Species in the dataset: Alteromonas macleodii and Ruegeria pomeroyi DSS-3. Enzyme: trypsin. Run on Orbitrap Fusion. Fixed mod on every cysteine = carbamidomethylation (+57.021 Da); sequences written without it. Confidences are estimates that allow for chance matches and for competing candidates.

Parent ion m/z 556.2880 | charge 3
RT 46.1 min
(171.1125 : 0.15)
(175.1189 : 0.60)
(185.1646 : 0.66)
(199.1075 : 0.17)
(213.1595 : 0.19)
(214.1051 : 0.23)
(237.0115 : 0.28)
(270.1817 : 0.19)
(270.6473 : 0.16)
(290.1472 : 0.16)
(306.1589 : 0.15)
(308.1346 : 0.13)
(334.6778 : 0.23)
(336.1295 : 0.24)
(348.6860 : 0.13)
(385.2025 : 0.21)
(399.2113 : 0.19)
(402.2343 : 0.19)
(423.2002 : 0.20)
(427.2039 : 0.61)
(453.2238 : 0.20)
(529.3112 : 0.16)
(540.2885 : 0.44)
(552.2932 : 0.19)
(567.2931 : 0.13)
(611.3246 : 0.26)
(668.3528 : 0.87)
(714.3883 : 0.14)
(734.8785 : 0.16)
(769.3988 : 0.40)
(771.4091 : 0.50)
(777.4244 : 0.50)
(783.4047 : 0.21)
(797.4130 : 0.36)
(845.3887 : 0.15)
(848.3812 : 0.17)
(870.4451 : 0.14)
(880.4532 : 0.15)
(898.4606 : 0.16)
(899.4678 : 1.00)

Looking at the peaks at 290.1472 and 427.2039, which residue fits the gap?
Measured gap 137.0567 versus residue mass 137.0589: a match to histidine (H).

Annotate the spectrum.
a2 (171.1125) | y1 (175.1189) | b2 (199.1075) | y3^2 (214.1051) | y4^2 (270.6473) | y2 (290.1472) | y6^2 (334.6778) | y7^2 (385.2025) | b7^2 (399.2113) | y3 (427.2039) | y4 (540.2885) | y5 (611.3246) | y6 (668.3528) | y13^2 (734.8785) | y7 (769.3988) | y14^2 (783.4047) | b7 (797.4130) | y8 (870.4451) | b8-H2O (880.4532) | b8 (898.4606)

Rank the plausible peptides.
TPIRAEETTGALHDR (firm, 99%)
Probable second peptide in the scan: VIGAGGGAGPVTR (2+, m/z 556.31): b2 (213.1595) | b3 (270.1817) | y5 (529.3112) | y8 (714.3883) | y9 (771.4091) | y11 (899.4678)